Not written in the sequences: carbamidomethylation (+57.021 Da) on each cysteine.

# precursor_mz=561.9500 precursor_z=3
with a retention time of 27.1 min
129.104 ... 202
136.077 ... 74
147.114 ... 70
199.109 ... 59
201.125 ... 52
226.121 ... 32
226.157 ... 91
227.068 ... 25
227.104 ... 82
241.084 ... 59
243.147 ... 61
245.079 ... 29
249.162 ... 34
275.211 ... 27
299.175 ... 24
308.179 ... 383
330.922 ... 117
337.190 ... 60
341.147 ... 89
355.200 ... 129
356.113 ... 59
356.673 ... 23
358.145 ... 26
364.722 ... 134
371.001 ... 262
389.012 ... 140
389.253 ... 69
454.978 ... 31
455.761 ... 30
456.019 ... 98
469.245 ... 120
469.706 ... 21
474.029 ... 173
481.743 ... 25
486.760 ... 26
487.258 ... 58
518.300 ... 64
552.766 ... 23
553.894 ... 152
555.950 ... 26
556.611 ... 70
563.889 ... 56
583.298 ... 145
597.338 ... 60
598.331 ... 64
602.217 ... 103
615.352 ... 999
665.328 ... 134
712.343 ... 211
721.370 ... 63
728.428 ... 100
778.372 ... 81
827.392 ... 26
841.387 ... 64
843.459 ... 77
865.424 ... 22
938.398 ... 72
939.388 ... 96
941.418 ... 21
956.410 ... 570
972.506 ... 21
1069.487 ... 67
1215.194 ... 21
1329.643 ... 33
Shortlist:
1) KPEPMEEDLPENKK: 0.99
PTMs: none
Chemical formula: C72H118N18O26S
Calculated mass: 1682.8185 Da
Error: +5.7 ppm
Species: Homo sapiens
Observed mass: 1682.828 Da
Residues whose order the peaks leave open: P4-M5
Assigned peaks:
147.114  y1
275.211  y2
389.253  y3
518.300  y4
615.352  y5
308.179  y5++
728.428  y6
364.722  y6++
843.459  y7
972.506  y8
486.760  y8++
1329.643  y11
665.328  y11++
778.372  y13++
226.157  b2
355.200  b3
583.298  b5
712.343  b6
356.673  b6++
841.387  b7
956.410  b8
1069.487  b9
129.104  y1-H2O
597.338  y5-H2O
598.331  y5-NH3
299.175  y5-H2O++
337.190  b3-H2O
938.398  b8-H2O
939.388  b8-NH3
469.706  b8-H2O++
555.950  prec-H2O+++
199.109  internal PE-CO
227.068  internal ED-H2O
227.104  internal PE
243.147  internal NK
245.079  internal ED
341.147  internal PEN
358.145  internal EPM
469.245  internal PENK
602.217  internal PMEED

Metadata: The sample analysed here came from Homo sapiens. The fragmentation method was HCD.